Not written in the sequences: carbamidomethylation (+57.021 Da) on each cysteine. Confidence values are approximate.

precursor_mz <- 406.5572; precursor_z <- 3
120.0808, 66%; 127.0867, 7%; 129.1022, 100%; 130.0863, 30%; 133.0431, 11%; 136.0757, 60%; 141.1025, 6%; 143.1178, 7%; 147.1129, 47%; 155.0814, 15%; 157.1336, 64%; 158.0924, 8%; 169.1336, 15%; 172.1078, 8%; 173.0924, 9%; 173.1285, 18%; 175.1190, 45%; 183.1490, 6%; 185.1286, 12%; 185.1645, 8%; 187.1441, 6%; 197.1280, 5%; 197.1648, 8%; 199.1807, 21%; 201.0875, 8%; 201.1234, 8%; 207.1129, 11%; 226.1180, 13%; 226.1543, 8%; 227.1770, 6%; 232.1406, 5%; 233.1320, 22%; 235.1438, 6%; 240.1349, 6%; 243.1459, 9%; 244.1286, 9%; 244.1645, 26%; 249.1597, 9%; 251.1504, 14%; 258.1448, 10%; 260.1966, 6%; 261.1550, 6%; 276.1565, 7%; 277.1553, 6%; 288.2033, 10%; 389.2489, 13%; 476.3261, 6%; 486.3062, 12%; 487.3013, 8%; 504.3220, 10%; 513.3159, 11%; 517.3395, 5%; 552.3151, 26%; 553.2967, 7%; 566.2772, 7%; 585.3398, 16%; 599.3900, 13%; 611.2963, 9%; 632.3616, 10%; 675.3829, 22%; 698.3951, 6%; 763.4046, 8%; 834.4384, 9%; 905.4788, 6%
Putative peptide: ALQAAMDKIEK
Chance of being right: 99%
Modified residues: none | Calculated monoisotopic mass: 1216.6486 Da | Error: +1.0 ppm | Share of listed intensity explained: 31% | Bonds covered: 8 of 10 | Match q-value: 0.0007
Marked peaks:
| m/z | ion |
|---|---|
| 129.1022 | y1-H2O |
| 130.0863 | y1-NH3 |
| 147.1129 | y1 |
| 157.1336 | a2 |
| 185.1286 | b2 |
| 258.1448 | y2-H2O |
| 276.1565 | y2 |
| 517.3395 | y4 |
| 632.3616 | y5 |
| 763.4046 | y6 |
| 834.4384 | y7 |
| 905.4788 | y8 |

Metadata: Digest: trypsin. Data were collected with HCD fragmentation on Q Exactive HF.